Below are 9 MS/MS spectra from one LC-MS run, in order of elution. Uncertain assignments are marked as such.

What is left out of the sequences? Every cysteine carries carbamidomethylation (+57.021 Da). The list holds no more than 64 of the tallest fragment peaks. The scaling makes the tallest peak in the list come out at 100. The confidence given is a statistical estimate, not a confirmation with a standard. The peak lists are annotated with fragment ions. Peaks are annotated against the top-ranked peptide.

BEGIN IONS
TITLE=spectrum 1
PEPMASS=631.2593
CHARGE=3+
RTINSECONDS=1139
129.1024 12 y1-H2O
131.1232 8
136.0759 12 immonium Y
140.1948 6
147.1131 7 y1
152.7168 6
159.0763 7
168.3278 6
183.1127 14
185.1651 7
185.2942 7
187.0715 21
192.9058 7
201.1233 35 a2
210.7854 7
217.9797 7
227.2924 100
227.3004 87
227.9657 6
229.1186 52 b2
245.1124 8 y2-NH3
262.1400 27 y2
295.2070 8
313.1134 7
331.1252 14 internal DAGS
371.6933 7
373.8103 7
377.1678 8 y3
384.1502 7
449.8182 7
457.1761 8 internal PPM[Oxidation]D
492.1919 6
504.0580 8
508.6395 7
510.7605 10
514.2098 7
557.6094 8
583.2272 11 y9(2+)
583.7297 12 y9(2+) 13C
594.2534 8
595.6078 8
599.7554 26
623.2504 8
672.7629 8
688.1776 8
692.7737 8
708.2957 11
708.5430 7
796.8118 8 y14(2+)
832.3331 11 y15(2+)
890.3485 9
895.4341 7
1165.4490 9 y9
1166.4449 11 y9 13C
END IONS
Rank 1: LDAGSGEPPM[Oxidation]DYHEDDK - favoured, 70%; or LDAGSGEPP[Oxidation]MDYHEDDK - outside chance, 10%
Observed mass: 1890.756 Da

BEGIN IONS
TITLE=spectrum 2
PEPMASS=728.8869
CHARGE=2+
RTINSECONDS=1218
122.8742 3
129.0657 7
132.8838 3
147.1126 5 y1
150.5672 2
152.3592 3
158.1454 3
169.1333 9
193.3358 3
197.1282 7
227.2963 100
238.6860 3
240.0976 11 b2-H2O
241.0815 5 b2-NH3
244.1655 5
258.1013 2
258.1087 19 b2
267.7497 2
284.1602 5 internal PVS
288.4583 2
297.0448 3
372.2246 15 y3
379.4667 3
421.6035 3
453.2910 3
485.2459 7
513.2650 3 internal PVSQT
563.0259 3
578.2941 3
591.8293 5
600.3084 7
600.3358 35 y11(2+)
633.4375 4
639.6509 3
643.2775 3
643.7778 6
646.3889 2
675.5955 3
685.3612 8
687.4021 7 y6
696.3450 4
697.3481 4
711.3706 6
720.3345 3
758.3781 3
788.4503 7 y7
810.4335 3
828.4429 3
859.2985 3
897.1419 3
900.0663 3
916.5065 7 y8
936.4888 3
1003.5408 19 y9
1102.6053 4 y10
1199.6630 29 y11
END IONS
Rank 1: EQPVSQTTTLPQK - secure, 99%
Explained intensity: 40%
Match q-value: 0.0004
Observed mass: 1455.759 Da

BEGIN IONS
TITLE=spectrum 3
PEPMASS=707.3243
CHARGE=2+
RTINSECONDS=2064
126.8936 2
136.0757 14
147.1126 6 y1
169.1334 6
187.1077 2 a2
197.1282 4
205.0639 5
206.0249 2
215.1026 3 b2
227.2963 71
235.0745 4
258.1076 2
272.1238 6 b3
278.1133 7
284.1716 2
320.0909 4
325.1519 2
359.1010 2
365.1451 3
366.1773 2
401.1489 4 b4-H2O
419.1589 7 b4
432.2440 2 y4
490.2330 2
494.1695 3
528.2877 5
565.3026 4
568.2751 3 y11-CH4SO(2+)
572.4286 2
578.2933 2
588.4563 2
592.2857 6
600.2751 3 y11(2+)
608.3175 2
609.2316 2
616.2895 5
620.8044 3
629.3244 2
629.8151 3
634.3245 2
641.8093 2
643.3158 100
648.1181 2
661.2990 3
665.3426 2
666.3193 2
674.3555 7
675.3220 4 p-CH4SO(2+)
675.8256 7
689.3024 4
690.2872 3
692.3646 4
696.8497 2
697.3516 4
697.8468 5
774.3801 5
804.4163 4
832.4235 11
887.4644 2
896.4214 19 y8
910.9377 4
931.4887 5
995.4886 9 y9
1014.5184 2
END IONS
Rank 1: VDGM[Oxidation]VGMLM[Dioxidation]DGLK - outside chance, 20%; or VDGM[Oxidation]VGM[Dioxidation]LMDGLK - outside chance, 20%
Observed mass: 1412.634 Da

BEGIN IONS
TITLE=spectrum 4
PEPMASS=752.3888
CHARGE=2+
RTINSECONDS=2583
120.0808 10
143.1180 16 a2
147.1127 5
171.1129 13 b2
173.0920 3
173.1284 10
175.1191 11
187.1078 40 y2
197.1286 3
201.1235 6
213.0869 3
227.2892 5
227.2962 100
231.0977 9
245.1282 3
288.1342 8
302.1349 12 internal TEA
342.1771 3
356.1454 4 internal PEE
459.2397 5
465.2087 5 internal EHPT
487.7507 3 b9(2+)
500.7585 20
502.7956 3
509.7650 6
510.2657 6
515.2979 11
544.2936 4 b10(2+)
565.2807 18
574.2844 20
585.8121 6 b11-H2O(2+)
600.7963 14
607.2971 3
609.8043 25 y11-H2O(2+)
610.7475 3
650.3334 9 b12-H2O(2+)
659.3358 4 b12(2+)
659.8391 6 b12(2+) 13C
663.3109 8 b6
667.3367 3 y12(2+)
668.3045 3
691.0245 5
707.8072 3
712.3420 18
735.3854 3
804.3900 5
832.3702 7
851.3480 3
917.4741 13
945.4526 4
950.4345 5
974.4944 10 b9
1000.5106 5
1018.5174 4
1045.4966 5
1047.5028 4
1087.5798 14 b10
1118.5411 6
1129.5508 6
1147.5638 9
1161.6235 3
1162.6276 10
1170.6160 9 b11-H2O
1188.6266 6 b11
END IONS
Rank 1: VAPEEHPTLLTEAP - favoured, 75%
Observed mass: 1502.763 Da

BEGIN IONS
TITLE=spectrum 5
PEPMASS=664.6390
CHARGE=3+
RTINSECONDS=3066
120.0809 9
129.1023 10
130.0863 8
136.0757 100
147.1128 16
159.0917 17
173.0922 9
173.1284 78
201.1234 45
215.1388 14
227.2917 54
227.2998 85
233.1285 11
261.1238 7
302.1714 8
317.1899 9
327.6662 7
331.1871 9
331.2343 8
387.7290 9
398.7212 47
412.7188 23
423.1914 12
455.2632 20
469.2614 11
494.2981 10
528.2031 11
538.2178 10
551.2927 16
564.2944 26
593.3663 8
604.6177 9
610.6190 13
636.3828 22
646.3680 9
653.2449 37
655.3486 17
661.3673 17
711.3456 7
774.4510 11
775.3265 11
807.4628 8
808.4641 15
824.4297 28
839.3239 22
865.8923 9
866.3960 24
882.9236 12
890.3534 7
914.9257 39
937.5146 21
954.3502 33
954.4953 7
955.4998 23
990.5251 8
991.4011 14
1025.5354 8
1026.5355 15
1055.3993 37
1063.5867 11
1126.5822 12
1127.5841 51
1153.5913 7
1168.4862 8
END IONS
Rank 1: no reliable match
Observed mass: 1990.895 Da

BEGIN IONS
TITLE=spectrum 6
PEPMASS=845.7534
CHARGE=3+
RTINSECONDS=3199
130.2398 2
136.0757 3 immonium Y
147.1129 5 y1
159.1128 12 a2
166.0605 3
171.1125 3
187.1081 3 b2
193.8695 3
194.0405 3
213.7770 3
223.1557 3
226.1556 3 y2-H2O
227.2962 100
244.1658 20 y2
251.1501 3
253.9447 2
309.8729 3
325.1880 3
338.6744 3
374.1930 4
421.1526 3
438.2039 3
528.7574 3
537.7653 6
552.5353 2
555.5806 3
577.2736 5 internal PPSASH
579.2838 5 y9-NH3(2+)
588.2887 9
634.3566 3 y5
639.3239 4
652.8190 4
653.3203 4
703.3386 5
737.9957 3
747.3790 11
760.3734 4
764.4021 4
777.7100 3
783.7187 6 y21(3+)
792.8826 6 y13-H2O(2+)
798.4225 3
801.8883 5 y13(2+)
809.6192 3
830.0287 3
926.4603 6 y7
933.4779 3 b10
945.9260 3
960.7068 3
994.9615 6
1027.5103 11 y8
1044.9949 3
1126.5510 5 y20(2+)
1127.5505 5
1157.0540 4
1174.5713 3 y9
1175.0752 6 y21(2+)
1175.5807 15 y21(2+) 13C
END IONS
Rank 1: SVPPSASHVAPTETFTYEW[Trp->Kynurenin]TVPK - uncertain, 40%
Observed mass: 2534.238 Da

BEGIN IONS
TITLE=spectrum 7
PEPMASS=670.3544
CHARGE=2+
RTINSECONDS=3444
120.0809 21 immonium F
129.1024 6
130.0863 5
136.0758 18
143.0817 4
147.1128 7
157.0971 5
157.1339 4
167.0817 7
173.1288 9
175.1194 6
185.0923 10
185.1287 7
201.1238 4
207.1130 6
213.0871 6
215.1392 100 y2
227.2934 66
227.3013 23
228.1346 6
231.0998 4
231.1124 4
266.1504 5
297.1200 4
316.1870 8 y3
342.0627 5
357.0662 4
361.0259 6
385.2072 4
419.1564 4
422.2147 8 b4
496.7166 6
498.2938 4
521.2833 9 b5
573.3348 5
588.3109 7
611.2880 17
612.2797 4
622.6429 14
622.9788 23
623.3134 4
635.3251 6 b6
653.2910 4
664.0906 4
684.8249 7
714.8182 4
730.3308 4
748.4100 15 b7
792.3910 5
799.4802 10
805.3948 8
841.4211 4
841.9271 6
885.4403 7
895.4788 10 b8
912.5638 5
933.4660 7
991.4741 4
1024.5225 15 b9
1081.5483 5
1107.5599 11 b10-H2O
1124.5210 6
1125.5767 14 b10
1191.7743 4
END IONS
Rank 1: NAVHVNLFETPV - secure, 99%
Explained intensity: 34%
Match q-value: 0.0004
Observed mass: 1338.694 Da

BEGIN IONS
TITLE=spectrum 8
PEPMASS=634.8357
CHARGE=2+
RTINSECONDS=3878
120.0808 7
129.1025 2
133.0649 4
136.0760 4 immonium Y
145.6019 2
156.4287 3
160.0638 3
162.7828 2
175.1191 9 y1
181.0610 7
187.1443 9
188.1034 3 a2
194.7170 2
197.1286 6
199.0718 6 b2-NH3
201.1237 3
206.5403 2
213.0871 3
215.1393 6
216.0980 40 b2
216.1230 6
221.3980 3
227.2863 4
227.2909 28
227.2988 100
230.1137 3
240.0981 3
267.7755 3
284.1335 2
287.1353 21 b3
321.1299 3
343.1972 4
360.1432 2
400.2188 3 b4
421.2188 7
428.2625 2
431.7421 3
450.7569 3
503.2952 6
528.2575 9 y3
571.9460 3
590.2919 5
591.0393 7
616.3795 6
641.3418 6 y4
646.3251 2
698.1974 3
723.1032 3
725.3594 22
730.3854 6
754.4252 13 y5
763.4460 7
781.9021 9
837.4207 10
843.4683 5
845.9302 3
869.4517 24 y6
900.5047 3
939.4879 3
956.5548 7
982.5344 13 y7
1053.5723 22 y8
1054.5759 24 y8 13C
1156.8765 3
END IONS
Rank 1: SQAIDLLYW[Trp->Kynurenin]R - probable, 90%
Explained intensity: 36%
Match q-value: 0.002
Observed mass: 1267.657 Da

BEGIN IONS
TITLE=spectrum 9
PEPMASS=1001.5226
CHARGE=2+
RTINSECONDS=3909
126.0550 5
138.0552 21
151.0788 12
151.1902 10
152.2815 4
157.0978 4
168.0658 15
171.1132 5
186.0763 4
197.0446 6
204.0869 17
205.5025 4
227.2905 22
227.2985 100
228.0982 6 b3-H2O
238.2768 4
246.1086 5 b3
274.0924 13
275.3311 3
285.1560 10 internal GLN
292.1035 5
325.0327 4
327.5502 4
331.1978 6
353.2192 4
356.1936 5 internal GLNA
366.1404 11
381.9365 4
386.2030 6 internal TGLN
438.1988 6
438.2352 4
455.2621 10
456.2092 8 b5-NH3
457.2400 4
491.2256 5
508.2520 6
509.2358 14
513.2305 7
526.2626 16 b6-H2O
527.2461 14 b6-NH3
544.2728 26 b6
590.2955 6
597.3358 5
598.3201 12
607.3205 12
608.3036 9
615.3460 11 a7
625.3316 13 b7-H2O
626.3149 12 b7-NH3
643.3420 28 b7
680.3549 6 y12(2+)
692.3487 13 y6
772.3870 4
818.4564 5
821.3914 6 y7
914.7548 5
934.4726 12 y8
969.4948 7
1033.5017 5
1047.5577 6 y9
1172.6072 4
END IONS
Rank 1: STGLNAVPSQILEGQW[Trp->Kynurenin]AAR - outside chance, 35%
Observed mass: 2001.031 Da

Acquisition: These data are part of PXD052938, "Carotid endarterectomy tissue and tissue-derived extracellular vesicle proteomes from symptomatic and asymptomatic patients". Organism of origin: Homo sapiens. Digestion of the proteins employed trypsin. The instrument was Orbitrap Exploris 480, and the fragmentation method was HCD.